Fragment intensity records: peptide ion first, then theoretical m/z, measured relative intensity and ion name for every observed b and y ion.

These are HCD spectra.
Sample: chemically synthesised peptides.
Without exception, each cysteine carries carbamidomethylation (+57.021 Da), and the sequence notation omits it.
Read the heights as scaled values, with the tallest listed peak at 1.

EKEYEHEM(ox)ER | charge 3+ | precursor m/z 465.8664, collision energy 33
(175.12) 1.000 = y1; (473.20) 0.983 = b7(2+);
(387.19) 0.876 = b3; (359.15) 0.861 = y5(2+);
(505.21) 0.856 = y7(2+); (569.73) 0.800 = y8(2+);
(451.20) 0.754 = y3; (580.24) 0.679 = y4;
(717.30) 0.489 = y5; (304.16) 0.474 = y2

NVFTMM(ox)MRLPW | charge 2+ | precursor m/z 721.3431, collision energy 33
(205.10) 1.000 = y1; (302.15) 0.718 = y2;
(214.12) 0.407 = b2; (1228.57) 0.262 = y9;
(361.19) 0.201 = b3; (1081.50) 0.198 = y8;
(702.38) 0.188 = y5; (980.45) 0.129 = y7;
(849.41) 0.122 = y6; (1140.54) 0.102 = b9;
(1027.45) 0.085 = b8; (571.34) 0.084 = y4

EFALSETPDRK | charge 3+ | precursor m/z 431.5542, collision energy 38
(515.29) 1.000 = y4; (832.42) 0.570 = y7;
(616.34) 0.514 = y5; (303.21) 0.347 = y2;
(258.15) 0.192 = y4(2+); (745.38) 0.184 = y6;
(418.24) 0.118 = y3; (308.67) 0.096 = y5(2+);
(416.71) 0.088 = y7(2+); (277.12) 0.047 = b2;
(147.11) 0.046 = y1; (348.16) 0.032 = b3;
(945.50) 0.029 = y8; (473.25) 0.027 = y8(2+);
(373.20) 0.022 = y6(2+); (152.11) 0.012 = y2(2+)

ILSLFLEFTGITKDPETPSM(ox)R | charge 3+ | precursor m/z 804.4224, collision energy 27
(1093.05) 1.000 = y19(2+); (992.99) 0.647 = y17(2+);
(227.18) 0.561 = b2; (919.45) 0.551 = y16(2+);
(798.39) 0.429 = y14(2+); (862.91) 0.385 = y15(2+);
(833.38) 0.326 = y7; (314.21) 0.313 = b3;
(1149.59) 0.148 = y20(2+); (506.24) 0.137 = y4;
(1049.53) 0.133 = y18(2+); (607.29) 0.114 = y5;
(175.12) 0.100 = y1; (674.33) 0.086 = y12(2+);
(417.19) 0.080 = y7(2+)

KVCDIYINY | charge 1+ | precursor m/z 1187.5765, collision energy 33
(779.38) 1.000 = b6; (503.23) 0.969 = b4;
(616.31) 0.876 = b5; (892.46) 0.703 = b7;
(388.20) 0.272 = b3; (1006.50) 0.213 = b8;
(296.12) 0.101 = y2; (228.17) 0.056 = b2;
(182.08) 0.028 = y1

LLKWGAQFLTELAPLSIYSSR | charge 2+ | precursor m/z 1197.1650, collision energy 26
(922.50) 1.000 = y8; (1084.08) 0.711 = y19(2+);
(1471.83) 0.468 = b13; (1336.71) 0.454 = y12;
(993.54) 0.444 = y9; (1400.79) 0.324 = b12;
(541.35) 0.305 = b4; (1852.98) 0.286 = y17;
(1596.86) 0.254 = y14; (669.41) 0.239 = b6;
(1724.92) 0.230 = y15; (1106.62) 0.209 = y10;
(1235.66) 0.209 = y11; (1020.03) 0.200 = y18(2+);
(1449.79) 0.197 = y13; (512.25) 0.180 = y4

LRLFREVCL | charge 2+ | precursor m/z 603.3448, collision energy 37
(546.80) 1.000 = y8(2+); (936.50) 0.191 = y7;
(823.41) 0.164 = y6; (292.13) 0.138 = y2;
(408.25) 0.098 = b6(2+); (343.73) 0.059 = b5(2+);
(270.19) 0.053 = b2; (457.78) 0.044 = b7(2+);
(530.34) 0.037 = b4; (537.80) 0.029 = b8(2+);
(132.10) 0.029 = y1; (676.34) 0.026 = y5;
(383.28) 0.012 = b3

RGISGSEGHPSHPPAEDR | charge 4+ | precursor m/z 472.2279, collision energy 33
(342.67) 1.000 = y6(2+); (587.28) 0.512 = y5;
(503.24) 0.400 = y9(2+); (684.33) 0.287 = y6;
(744.36) 0.270 = b8; (601.79) 0.211 = b12(2+);
(441.21) 0.207 = b9(2+); (533.26) 0.193 = b11(2+);
(294.14) 0.172 = y5(2+); (881.42) 0.147 = b9;
(175.12) 0.121 = y1; (687.34) 0.107 = b7;
(290.15) 0.092 = y2; (411.20) 0.085 = y7(2+);
(490.23) 0.081 = y4; (471.27) 0.074 = b5;
(381.52) 0.059 = y10(3+); (571.26) 0.057 = b17(3+);
(558.30) 0.052 = b6; (600.28) 0.046 = y11(2+);
(401.53) 0.040 = b12(3+); (400.52) 0.040 = y11(3+);
(1005.47) 0.028 = y9; (489.74) 0.025 = b10(2+);
(327.21) 0.025 = b3; (865.40) 0.024 = y17(2+);
(571.77) 0.024 = y10(2+); (1065.51) 0.023 = b11

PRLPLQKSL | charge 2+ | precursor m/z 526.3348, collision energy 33
(705.44) 1.000 = b6; (577.38) 0.508 = b5;
(460.79) 0.494 = b8(2+); (833.54) 0.260 = b7;
(219.13) 0.155 = y2; (254.16) 0.154 = b2;
(347.23) 0.148 = y3; (417.27) 0.108 = b7(2+);
(367.25) 0.104 = b3; (353.22) 0.098 = b6(2+);
(132.10) 0.062 = y1; (289.19) 0.049 = b5(2+);
(232.65) 0.034 = b4(2+); (685.42) 0.022 = y6;
(464.30) 0.022 = b4; (798.51) 0.022 = y7;
(475.29) 0.017 = y4; (477.81) 0.009 = y8(2+);
(920.57) 0.009 = b8

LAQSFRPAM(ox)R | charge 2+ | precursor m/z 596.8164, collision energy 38
(175.12) 1.000 = y1; (185.13) 0.259 = b2;
(490.24) 0.255 = y4; (703.39) 0.243 = b6;
(800.44) 0.225 = b7; (313.19) 0.149 = b3;
(400.22) 0.094 = b4; (1018.51) 0.068 = b9